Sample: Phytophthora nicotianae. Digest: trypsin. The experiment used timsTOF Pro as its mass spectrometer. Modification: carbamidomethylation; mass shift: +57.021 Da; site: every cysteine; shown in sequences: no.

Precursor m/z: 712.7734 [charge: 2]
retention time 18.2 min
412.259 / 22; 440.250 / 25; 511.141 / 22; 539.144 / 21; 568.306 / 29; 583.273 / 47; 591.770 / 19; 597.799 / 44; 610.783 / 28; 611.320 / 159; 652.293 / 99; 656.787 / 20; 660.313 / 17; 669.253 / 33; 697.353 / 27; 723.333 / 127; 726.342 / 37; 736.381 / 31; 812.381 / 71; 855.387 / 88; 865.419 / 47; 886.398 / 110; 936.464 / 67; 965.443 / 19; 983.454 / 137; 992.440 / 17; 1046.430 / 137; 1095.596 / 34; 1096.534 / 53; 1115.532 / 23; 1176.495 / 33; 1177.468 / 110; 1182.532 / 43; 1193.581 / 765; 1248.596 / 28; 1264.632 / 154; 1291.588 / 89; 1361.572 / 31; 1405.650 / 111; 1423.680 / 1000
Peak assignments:
652.293 y6
723.333 y7 +A
886.398 y8 +Y
1046.430 y9 +C
1177.468 y10 +M
669.253 y11++ +C
539.144 b4
Possible sequences:
1) SCMCYAGFEGDK [0.99]
Modifications: only the fixed ones
Formula: C58H85N15O21S3
Mass error: +8.1 ppm
Bond coverage: 6 of 11
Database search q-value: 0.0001
From protein: Tenascin-X (AM587_10013339, W2J8M9)
Position in protein: 234-245
Protein's organism: Phytophthora nicotianae